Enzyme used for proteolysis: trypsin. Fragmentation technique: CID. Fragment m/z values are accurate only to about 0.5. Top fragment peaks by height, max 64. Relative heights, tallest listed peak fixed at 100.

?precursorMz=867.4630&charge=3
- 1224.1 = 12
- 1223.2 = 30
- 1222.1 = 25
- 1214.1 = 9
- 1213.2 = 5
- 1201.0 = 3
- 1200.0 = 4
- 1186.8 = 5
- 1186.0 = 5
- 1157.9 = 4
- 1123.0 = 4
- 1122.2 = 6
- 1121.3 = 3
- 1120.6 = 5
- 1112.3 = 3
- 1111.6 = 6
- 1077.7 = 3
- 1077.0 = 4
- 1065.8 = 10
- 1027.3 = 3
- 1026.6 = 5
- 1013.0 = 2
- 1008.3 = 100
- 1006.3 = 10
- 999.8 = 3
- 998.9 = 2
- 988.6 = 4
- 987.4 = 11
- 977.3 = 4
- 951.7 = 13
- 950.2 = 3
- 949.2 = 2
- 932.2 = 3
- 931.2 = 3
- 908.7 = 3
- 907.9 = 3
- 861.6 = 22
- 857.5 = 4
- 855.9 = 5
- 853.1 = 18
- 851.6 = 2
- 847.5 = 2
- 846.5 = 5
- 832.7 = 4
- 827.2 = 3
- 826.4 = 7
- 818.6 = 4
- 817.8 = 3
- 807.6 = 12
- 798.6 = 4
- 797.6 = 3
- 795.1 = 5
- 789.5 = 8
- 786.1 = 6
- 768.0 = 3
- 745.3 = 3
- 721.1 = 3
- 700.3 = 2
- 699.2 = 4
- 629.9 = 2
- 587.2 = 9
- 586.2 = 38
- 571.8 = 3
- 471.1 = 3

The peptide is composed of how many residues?
A total of 22 residues.

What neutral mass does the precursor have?
2599.367 Da, which is the difference m/z − 1.00728 multiplied by 3.

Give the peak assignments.
987.4 (y8), 826.4 (y15 2+), 907.9 (y16 2+ +Y), 951.7 (y17 2+ +S), 1008.3 (y18 2+ +L), 1065.8 (y19 2+ +D), 471.1 (b3 +[+229.1629]-GAL), 586.2 (b4 +D), 699.2 (b5 +L), 786.1 (b6 +S), 949.2 (b7 +Y), 1006.3 (b8 +G), 807.6 (b14 2+), 855.9 (b15 2+ +P), 1077.0 (b19 2+), 1214.1 (b21 2+ +SW), 861.6 (p-H2O 3+), 587.2 (b4 13C), 700.3 (b5 13C), 988.6 (y8 13C)

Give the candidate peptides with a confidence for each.
[+229.1629]-GALDLSYGPGPSLRPQNVTSWR 99%

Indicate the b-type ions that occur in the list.
b3, b4, b5, b6, b7, b8, b14, b15, b19 and b21.

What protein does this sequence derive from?
Protein PRRC2B (Prrc2b, Q7TPM1), residues 189 to 210.

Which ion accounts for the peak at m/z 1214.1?
m/z 1214.1: b21 2+, the first 21 residues (GALDLSYGPGPSLRPQNVTSW), charge 2+.

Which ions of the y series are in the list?
y8, y15, y16, y17, y18 and y19.